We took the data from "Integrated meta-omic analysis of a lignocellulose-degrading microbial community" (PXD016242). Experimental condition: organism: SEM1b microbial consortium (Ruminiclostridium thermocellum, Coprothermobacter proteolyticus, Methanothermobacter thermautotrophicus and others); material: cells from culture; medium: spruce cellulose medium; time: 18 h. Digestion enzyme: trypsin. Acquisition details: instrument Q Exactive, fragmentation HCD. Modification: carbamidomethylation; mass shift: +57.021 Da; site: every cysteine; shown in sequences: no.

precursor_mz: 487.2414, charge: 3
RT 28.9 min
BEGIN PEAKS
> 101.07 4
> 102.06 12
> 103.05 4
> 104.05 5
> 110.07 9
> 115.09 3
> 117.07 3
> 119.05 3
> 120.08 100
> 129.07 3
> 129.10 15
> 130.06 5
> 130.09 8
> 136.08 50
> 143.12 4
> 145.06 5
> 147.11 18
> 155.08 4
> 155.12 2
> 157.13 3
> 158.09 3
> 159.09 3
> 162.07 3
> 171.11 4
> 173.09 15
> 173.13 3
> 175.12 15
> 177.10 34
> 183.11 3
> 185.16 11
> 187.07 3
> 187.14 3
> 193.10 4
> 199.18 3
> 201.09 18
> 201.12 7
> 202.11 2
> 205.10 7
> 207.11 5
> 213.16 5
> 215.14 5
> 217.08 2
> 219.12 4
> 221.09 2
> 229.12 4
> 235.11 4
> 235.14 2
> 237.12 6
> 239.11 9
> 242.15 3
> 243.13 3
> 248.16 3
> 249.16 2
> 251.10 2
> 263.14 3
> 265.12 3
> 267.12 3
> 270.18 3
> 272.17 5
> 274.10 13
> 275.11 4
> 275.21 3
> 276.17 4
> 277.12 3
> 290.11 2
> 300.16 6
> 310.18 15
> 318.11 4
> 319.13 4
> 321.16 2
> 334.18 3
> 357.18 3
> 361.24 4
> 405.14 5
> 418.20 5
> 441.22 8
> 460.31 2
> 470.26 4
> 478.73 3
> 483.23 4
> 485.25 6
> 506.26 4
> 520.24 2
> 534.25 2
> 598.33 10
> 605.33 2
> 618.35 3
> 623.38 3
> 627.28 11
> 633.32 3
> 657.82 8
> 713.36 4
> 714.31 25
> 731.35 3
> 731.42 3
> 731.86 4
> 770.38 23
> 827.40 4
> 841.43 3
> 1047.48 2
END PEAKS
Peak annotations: immonium E at 102.06; immonium M at 104.05; y1-H2O at 129.10; y1-NH3 at 130.09; immonium Y at 136.08; y1 at 147.11; a2 at 173.09; b2 at 201.09; int(VLG) at 270.18; int(SGE) at 274.10; y4-NH3++ at 277.12; b3 at 300.16; y2 at 310.18; int(GEM) at 318.11; int(LGY) at 334.18; int(SGEM) at 405.14; y3 at 441.22; b5 at 470.26; a6 at 605.33; y5 at 627.28; b6 at 633.32; y6 at 714.31; y7 at 827.40; y9 at 1047.48
Best match: AEVLGYLSGEMYK
Confidence: 0.99
Other candidates: none found
Chemical formula: C66H102N14O21S; Monoisotopic mass: 1458.7065 Da; Share of listed intensity explained: 36%; Cleavages seen: 10 of 12; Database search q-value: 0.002; Neutral mass: 1458.702 Da; Order not fixed by the main ion series: A1-E2, G9-E10